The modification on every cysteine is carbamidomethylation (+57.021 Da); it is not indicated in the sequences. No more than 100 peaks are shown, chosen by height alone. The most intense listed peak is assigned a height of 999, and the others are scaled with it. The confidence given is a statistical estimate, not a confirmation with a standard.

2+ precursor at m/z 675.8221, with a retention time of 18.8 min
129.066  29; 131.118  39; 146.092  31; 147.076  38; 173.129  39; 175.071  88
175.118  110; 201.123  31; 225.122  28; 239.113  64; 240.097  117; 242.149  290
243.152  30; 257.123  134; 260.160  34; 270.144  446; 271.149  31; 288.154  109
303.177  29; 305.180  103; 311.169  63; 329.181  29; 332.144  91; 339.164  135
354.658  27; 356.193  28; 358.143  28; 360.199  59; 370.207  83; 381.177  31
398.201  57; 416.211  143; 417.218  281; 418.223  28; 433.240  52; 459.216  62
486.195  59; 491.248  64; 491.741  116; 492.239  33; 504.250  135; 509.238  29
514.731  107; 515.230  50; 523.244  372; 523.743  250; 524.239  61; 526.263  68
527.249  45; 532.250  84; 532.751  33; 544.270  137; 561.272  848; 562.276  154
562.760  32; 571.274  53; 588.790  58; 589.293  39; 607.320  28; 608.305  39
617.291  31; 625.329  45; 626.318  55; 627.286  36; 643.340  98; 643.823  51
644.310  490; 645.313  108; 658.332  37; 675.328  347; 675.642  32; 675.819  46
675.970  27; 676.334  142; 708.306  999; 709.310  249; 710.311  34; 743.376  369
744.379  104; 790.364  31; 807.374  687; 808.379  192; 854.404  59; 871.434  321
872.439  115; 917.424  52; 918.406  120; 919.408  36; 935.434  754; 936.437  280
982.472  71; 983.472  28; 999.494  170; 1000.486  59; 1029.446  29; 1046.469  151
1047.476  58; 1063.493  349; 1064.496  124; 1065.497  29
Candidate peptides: {"SSIQQVM[Oxidation]GSGGQR": "confident, 99%"}
Modified residues: oxidation on M7
Chemical formula: C52H91N19O21S
Precursor error: -4.5 ppm
Cleavages seen: 11 of 12
From protein: GA-binding protein subunit beta-2 (GABPB2, Q8TAK5)
Protein positions: 259-271
Species: Homo sapiens
Fragment annotation: y1 at 175.118, y2 at 303.177, y3 at 360.199, y4 at 417.218, y5 at 504.250, y6 at 561.272, y7 at 708.306, y7++ at 354.658, y8 at 807.374, y9 at 935.434, y10 at 1063.493, y10++ at 532.250, y11++ at 588.790, b2 at 175.071, b3 at 288.154, b4 at 416.211, b5 at 544.270, b6 at 643.340, y7-CH4SO at 644.310, y8-CH4SO at 743.376, y9-CH4SO at 871.434, y9-H2O at 917.424, y9-NH3 at 918.406, y9-H2O++ at 459.216, y10-CH4SO at 999.494, y10-NH3 at 1046.469, y10-H2O++ at 523.244, b3-H2O at 270.144, b4-H2O at 398.201, b5-H2O at 526.263, b5-NH3 at 527.249, b6-H2O at 625.329, b6-NH3 at 626.318, a2 at 147.076, a3 at 260.160, precursor-CH4SO++ at 643.823, precursor++ at 675.819, SI-CO internal at 173.129, SI internal at 201.123, IQ internal at 242.149, QQ internal at 257.123, SIQ-H2O internal at 311.169, SIQ internal at 329.181, QQV internal at 356.193, IQQ internal at 370.207, IQ internal isotope at 243.152, b3-H2O isotope at 271.149, y4 isotope at 418.223, y10-H2O++ isotope at 523.743, y10++ isotope at 532.751, y6 isotope at 562.276, y11++ isotope at 589.293, y7-CH4SO isotope at 645.313, y7 isotope at 709.310, y7 2nd isotope at 710.311, y8-CH4SO isotope at 744.379, y8 isotope at 808.379, y9-CH4SO isotope at 872.439, y9-NH3 isotope at 919.408, y9 isotope at 936.437, y10-NH3 isotope at 1047.476, y10 isotope at 1064.496, y10 2nd isotope at 1065.497

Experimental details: Taxon: Homo sapiens. Dissociation method: HCD.